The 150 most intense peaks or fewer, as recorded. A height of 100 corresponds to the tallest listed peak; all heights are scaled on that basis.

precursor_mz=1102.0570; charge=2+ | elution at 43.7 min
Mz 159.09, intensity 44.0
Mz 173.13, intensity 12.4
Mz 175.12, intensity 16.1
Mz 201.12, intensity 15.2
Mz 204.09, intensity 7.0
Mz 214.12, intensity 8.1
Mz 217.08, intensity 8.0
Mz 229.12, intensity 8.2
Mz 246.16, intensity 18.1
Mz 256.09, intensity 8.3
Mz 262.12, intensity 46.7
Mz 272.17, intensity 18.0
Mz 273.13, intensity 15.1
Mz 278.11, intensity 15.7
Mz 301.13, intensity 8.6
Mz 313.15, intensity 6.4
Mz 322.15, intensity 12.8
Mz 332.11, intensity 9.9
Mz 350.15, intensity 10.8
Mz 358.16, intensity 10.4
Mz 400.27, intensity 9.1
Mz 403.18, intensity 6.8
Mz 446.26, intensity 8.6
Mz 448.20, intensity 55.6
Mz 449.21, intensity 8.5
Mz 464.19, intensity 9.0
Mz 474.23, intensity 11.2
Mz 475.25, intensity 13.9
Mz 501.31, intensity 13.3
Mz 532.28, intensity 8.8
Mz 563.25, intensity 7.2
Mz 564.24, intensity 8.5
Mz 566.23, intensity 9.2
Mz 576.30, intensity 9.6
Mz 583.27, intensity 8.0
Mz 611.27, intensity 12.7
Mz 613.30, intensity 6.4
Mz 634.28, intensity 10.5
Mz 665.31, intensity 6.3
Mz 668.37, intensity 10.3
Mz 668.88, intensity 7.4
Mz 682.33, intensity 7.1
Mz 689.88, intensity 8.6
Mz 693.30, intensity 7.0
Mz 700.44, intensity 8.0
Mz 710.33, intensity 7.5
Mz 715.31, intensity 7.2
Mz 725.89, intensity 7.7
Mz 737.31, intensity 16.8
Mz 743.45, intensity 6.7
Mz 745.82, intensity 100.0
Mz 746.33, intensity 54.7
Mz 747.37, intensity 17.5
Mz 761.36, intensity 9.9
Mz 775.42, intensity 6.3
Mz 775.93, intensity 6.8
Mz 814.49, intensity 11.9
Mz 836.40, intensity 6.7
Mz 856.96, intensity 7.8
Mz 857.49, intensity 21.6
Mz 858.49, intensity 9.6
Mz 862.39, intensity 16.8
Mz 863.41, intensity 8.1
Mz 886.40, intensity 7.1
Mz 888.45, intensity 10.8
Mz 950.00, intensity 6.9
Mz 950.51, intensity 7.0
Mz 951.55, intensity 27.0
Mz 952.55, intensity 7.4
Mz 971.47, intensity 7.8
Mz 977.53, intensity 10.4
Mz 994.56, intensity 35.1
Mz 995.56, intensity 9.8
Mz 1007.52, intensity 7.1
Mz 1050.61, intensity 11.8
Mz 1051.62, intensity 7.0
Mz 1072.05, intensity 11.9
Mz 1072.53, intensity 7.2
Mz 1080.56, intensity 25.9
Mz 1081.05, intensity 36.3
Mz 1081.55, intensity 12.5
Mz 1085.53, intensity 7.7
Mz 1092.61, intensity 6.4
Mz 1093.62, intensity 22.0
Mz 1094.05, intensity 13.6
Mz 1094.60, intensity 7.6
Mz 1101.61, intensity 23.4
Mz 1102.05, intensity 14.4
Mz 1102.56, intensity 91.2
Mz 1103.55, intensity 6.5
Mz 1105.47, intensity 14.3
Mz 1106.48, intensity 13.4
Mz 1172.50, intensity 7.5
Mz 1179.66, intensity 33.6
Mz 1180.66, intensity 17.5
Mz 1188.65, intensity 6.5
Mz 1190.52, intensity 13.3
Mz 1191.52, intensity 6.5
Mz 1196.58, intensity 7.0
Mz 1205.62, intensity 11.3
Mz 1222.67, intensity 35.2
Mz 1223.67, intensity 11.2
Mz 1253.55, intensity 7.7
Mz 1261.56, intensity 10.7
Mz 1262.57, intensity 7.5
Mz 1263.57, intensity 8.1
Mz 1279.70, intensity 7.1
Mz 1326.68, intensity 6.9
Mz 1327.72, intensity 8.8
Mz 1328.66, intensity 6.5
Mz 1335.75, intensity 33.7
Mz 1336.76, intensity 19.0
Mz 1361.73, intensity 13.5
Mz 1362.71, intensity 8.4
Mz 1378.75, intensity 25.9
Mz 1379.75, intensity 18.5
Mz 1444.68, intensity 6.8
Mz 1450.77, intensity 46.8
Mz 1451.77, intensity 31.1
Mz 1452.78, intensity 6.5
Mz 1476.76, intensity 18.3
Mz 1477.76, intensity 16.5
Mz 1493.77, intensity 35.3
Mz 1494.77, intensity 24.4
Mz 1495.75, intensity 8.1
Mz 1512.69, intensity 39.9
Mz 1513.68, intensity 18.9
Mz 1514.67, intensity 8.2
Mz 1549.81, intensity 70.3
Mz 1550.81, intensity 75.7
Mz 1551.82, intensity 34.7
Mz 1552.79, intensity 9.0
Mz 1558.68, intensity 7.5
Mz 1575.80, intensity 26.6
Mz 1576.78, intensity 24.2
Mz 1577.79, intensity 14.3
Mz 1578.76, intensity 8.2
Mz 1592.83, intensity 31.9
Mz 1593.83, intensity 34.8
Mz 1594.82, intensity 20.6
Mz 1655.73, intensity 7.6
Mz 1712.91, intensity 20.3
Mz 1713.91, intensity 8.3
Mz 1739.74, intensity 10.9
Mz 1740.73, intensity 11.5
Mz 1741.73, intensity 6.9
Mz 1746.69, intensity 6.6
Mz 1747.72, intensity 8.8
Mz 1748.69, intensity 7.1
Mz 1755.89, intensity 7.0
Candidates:
1. FNWYVDGVEVHNAK[Carbamyl]TKPR (confidence 0.70)
Neutral mass: 2202.099 Da
Ion assignments: 175.12 = y1 +R, 272.17 = y2 +P, 400.27 = y3 +K, 501.31 = y4 +T, 743.45 = y6 +AK[Carbamyl], 857.49 = y7 +N, 994.56 = y8 +H, 1093.62 = y9 +V, 1222.67 = y10 +E, 1378.75 = y12 +GV, 689.88 = y12(2+), 1493.77 = y13 +D, 1592.83 = y14 +V, 1755.89 = y15 +Y, 262.12 = b2 +FN, 448.20 = b3 +W, 611.27 = b4 +Y, 710.33 = b5 +V, 977.53 = y8-17, 1205.62 = y10-17, 1361.73 = y12-17, 1476.76 = y13-17, 1575.80 = y14-17, 693.30 = b5-17, 583.27 = a4, 1102.05 = precursor(2+), 464.19 = int NWY, 564.24 = int WYVD, 159.09 = imm(W), 858.49 = y7 isotope, 995.56 = y8 isotope, 1223.67 = y10 isotope, 1379.75 = y12 isotope, 1477.76 = y13-17 isotope, 1494.77 = y13 isotope, 1593.83 = y14 isotope, 1594.82 = y14 2nd isotope

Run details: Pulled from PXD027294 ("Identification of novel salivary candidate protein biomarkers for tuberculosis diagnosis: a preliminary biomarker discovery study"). Sample organism: Homo sapiens. Saliva from people presenting with symptoms suggestive of tuberculosis was profiled by label-free shotgun proteomics to find candidate diagnostic protein biomarkers. Eleven confirmed TB cases were age-matched with eleven patients with other respiratory diseases, and pooled TB and non-TB samples were also run. Protein digestion was performed with trypsin. Spectra were recorded on Q Exactive using HCD fragmentation.